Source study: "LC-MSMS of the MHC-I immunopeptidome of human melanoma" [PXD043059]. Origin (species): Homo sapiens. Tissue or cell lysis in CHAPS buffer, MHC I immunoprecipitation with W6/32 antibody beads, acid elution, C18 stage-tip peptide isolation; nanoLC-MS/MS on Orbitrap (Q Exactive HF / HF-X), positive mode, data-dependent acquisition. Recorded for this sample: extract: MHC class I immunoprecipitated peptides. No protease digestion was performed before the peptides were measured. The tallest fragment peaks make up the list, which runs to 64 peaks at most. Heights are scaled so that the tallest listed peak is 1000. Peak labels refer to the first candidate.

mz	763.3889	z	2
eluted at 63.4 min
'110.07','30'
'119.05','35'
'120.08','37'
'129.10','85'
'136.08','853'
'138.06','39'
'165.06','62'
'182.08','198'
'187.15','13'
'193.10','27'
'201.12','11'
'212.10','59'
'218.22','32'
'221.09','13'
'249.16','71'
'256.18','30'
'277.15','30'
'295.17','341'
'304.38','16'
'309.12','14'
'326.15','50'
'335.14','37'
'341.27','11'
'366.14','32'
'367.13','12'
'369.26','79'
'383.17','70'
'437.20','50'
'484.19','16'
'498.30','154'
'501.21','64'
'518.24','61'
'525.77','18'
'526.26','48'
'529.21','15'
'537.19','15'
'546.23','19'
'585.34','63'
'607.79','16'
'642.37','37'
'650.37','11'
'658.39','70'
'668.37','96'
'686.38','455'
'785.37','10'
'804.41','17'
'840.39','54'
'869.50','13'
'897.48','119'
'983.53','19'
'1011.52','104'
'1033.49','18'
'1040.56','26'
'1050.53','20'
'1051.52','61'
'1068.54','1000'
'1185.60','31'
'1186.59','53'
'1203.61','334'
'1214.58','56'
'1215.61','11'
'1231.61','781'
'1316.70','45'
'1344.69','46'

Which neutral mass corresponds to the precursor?
1524.763 Da, found by subtracting 1.00728 from the m/z and multiplying the difference by 2.

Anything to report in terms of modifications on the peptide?
No, none to report.

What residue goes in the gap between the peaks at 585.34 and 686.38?
Taking the difference yields 101.04, in agreement with threonine (T), residue mass 101.05.

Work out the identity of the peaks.
136.08 [imm Y], 182.08 [y1], 193.10 [int. GY-28], 212.10 [int. PN], 221.09 [int. GY], 256.18 [b2], 277.15 [y2-18], 295.17 [y2], 326.15 [int. PNN], 335.14 [int. NGY], 341.27 [a3], 369.26 [b3], 383.17 [int. PNNG], 498.30 [b4], 525.77 [b10-18^2], 526.26 [b10-17^2], 546.23 [int. PNNGY], 585.34 [b5], 607.79 [b11-17^2], 658.39 [a6], 668.37 [b6-18], 686.38 [b6], 840.39 [y7], 897.48 [b8], 983.53 [a9], 1011.52 [b9], 1050.53 [b10-18], 1051.52 [b10-17], 1068.54 [b10], 1203.61 [a11], 1214.58 [b11-17], 1231.61 [b11], 1316.70 [a12], 1344.69 [b12]

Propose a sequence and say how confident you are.
RVLESTPNNGYLY
Confidence: 99%

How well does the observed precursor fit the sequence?
theoretical_mz=763.3859; error=+3.9 ppm.

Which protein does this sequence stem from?
Interferon-induced protein with tetratricopeptide repeats 3 (IFIT3, O14879), residues 266 to 278.